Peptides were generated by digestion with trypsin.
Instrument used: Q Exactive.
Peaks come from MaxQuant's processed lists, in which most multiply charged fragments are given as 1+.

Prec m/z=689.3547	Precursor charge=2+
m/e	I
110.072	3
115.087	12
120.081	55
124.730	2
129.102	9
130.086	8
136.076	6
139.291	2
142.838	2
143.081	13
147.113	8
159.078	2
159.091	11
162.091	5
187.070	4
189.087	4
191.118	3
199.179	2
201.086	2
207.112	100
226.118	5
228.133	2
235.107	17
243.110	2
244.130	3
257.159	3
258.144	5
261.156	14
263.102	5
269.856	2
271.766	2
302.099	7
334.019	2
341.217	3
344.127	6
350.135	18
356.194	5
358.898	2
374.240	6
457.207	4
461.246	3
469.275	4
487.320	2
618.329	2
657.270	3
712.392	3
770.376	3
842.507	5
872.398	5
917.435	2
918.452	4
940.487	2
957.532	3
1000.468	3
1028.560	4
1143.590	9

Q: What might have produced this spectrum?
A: SFDADIQNLLNK
Certainty: very high, 99%
Not ruled out: none

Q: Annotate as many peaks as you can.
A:
mz,ion
120.081,Imm-F
129.102,y1-H2O+
130.086,y1-NH3+
147.113,y1+
187.070,int. DA
207.112,a2+
228.133,int. NL
235.107,b2+
243.110,int. QN
244.130,y2-NH3+
261.156,y2+
263.102,int. FD
302.099,int. DAD
341.217,int. NLL
350.135,b3+
356.194,int. IQN
374.240,y3+
469.275,int. IQNL
487.320,y4+
712.392,y6-NH3+
842.507,y7+
957.532,y8+
1028.560,y9+
1143.590,y10+

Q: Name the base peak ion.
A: That's a2+ at m/z 207.112, in other words the first 2 residues (SF), charge 1+, minus CO.